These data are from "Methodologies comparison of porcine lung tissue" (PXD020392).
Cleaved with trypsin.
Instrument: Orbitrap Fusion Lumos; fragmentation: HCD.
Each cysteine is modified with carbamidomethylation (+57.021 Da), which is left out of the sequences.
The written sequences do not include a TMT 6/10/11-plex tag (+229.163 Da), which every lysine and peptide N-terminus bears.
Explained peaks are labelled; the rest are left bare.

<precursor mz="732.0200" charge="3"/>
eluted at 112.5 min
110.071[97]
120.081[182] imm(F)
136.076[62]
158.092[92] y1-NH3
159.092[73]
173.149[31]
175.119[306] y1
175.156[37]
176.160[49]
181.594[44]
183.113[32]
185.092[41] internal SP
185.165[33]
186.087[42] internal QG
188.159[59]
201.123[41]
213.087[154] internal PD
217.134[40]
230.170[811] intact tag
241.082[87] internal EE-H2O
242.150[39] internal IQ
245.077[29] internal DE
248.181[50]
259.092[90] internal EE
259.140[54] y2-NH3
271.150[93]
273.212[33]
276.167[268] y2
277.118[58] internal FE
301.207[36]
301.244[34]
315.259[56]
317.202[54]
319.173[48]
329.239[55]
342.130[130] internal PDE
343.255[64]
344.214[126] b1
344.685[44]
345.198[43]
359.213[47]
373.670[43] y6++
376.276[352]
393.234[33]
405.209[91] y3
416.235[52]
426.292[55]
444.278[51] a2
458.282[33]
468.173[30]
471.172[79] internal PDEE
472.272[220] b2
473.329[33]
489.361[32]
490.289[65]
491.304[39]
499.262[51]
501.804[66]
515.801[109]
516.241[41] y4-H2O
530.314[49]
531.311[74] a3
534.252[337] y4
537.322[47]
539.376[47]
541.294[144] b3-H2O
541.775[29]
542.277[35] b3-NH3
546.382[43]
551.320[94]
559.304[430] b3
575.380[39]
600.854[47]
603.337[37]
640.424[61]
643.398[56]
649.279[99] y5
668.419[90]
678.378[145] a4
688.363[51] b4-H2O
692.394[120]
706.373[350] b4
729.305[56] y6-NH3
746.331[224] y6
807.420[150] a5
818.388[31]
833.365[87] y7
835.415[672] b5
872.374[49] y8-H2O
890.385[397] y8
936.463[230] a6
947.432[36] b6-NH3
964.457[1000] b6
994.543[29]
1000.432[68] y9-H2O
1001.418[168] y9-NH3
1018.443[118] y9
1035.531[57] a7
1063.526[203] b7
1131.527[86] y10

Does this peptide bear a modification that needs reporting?
No, none.

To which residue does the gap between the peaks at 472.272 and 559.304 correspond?
For a gap of 87.032, the match is serine (S), with residue mass 87.032.

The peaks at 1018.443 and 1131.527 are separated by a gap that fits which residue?
The step is 113.084; leucine or isoleucine (L/I) has residue mass 113.084 and matches it.

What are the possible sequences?
1. NQSFEEVIQGSPDEETR (almost certain, 99%)